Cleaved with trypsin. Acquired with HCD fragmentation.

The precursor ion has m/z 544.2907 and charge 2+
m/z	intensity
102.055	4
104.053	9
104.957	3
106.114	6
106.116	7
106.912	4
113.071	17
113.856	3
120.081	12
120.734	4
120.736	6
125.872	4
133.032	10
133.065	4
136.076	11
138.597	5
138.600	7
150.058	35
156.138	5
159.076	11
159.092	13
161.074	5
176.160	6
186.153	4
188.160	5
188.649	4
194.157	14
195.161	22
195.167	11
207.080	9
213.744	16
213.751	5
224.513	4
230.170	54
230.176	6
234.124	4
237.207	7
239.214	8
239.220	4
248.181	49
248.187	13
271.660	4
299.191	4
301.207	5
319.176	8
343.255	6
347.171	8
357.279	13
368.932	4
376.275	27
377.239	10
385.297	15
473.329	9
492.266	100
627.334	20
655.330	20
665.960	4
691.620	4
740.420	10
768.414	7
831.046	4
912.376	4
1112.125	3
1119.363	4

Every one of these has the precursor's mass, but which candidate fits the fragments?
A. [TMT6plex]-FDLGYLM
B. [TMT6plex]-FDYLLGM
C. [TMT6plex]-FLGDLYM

(B)

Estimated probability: 99%
Peak annotations: M immonium 104.053; F immonium 120.081; Y immonium 136.076; y1 150.058; y2 207.080; whole tag 230.170; b1 377.239; b2 492.266; a3 627.334; b3 655.330; a4 740.420; b4 768.414